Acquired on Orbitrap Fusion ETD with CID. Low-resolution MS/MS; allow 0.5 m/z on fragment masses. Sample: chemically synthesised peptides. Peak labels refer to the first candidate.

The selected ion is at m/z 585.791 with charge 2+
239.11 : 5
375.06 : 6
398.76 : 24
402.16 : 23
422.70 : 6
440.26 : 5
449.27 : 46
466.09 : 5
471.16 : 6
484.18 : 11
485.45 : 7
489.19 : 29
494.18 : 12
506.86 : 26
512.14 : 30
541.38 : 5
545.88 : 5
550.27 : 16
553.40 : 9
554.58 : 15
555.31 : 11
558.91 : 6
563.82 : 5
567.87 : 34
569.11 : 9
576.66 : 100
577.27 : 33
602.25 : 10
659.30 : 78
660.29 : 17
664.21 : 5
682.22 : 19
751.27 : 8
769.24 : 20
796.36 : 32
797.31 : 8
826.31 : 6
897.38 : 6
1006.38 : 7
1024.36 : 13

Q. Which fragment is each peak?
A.
- y4, 402.16
- y5, 489.19
- y6, 602.25
- y7, 659.30
- y8, 796.36
- y8^2, 398.76
- y9, 897.38
- y9^2, 449.27
- y10^2, 506.86
- y11^2, 550.27
- b4, 375.06
- b5, 512.14
- b7, 682.22
- b8, 769.24
- b11, 1024.36
- y5-H2O, 471.16
- y9-H2O^2, 440.26
- b5-H2O, 494.18
- b7-H2O, 664.21
- b8-H2O, 751.27
- b11-H2O, 1006.38
- a5, 484.18
- parent-H2O^2, 576.66
- y7 isotope, 660.29
- y8 isotope, 797.31

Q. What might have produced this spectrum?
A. ASDTHGLSPSAK - 0.99